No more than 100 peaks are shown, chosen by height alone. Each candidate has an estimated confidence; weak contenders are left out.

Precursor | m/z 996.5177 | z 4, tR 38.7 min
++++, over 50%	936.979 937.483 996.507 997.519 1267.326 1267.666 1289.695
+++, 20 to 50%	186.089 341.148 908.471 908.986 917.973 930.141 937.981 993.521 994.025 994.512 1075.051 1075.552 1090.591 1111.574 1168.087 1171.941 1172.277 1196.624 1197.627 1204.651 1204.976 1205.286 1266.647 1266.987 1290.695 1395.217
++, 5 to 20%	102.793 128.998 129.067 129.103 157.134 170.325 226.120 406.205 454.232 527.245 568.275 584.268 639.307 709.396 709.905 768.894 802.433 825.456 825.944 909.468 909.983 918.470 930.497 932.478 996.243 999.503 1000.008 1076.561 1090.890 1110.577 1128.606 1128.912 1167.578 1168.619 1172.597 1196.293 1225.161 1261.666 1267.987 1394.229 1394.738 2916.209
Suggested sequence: GQGEVEDLRVLPQDLNAYLGPDADKPLFSQEQTALR [90%]
Modified residues: none | Chemical formula: C174H276N48O59 | Precursor mass error: +8.6 ppm | Protein: Glycoside hydrolase (C3Y92_03760, A0A4P6HIN9) | Position in protein: 40-75
Labelled peaks: 186.089 = b(2); 226.120 = int(PQ); 341.148 = int(PQD); 454.232 = int(LPQD); 527.245 = int(PDADK); 568.275 = int(PQDLN); 709.396 = y(12)^2; 768.894 = b(14)^2; 802.433 = y(14)^2; 908.471 = y(16)^2; 908.986 = b(17)-18^2; 917.973 = b(17)^2; 918.470 = b(17)^2+i; 932.478 = y(8); 936.979 = y(17)^2; 937.483 = y(17)^2+i; 937.981 = y(17)^2+2i; 993.521 = y(18)^2; 994.025 = y(18)^2+i; 999.503 = b(18)^2; 1000.008 = b(18)^2+i; 1075.051 = y(19)^2; 1075.552 = y(19)^2+i; 1110.577 = y(20)^2; 1128.606 = y(30)^3; 1167.578 = y(21)^2; 1168.087 = y(21)^2+i; 1196.624 = b(11); 1197.627 = b(11)+i; 1204.651 = y(32)^3; 1204.976 = y(32)^3+i; 1266.647 = y(34)^3; 1266.987 = y(34)^3+i; 1267.326 = y(34)^3+2i; 1267.666 = y(34)^3+3i; 1289.695 = y(11); 1290.695 = y(11)+i; 1394.229 = y(25)^2; 1394.738 = y(25)^2+i

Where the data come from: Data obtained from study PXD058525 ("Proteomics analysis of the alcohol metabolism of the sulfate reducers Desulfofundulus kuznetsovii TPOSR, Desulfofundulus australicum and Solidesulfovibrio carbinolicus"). The protease here was trypsin. Which instrument and fragmentation? Orbitrap Exploris 480 and HCD.